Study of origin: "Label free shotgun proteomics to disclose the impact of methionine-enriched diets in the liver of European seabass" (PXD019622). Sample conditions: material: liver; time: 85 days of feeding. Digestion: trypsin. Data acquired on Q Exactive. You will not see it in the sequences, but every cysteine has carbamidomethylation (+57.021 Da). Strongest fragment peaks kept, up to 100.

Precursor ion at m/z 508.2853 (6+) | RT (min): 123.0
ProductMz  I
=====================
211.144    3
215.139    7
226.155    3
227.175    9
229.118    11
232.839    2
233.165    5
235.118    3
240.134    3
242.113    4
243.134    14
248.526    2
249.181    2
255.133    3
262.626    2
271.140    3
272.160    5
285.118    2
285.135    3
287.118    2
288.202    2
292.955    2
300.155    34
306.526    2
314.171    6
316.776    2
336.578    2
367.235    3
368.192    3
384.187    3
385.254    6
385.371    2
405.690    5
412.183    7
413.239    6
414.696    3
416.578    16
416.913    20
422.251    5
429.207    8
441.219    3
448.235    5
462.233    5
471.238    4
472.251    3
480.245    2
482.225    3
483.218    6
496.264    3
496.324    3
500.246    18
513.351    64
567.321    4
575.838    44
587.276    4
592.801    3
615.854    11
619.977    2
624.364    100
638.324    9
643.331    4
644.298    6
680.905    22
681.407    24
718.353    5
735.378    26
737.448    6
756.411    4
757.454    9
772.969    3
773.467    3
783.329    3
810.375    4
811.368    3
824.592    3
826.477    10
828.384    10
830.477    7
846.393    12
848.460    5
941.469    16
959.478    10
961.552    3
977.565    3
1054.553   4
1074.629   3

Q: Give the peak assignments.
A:
- y2 +LR, 288.20
- y3 +P, 385.25
- y4 +K, 513.35
- y7 +PTD, 826.48
- y10++ +PAR, 575.84
- y11++ +P, 624.36
- y11+++, 416.58
- y12++ +L, 680.91
- y13++ +I, 737.45
- y14++ +A, 772.97
- y15++ +D, 830.48
- b4, 429.21
- b5 +A, 500.25
- b6 +S, 587.28
- b7 +G, 644.30
- b9 +TT, 846.39
- b10 +L, 959.48
- b10++, 480.25
- y4-NH3, 496.32
- y10-NH3++, 567.32
- y11-NH3++, 615.85
- b2-H2O, 240.13
- b4-NH3, 412.18
- b5-NH3, 483.22
- b5-NH3++, 242.11
- b6-H2O++, 285.14
- b9-H2O, 828.38
- b9-H2O++, 414.70
- b10-H2O, 941.47
- b10-H2O++, 471.24
- b11-H2O, 1054.55
- a5, 472.25
- int LP, 211.14
- int TL, 215.14
- int KP, 226.16
- int LL, 227.18
- int LD, 229.12
- int LE, 243.13
- int ALD, 300.16
- int LEA, 314.17
- int LDAI, 413.24
- int PPAR, 422.25
- int PARPTD, 638.32
- y11+++ iso1, 416.91
- y12++ iso1, 681.41
- y14++ iso1, 773.47

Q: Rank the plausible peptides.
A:
1. KEGNASGTTLLEALDAILPPARPTDKPLR: 0.99

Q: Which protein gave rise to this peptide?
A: Elongation factor 1-alpha (ef1-alpha, Q5QQ48), residues 147 to 175 (shared; other genes: 1).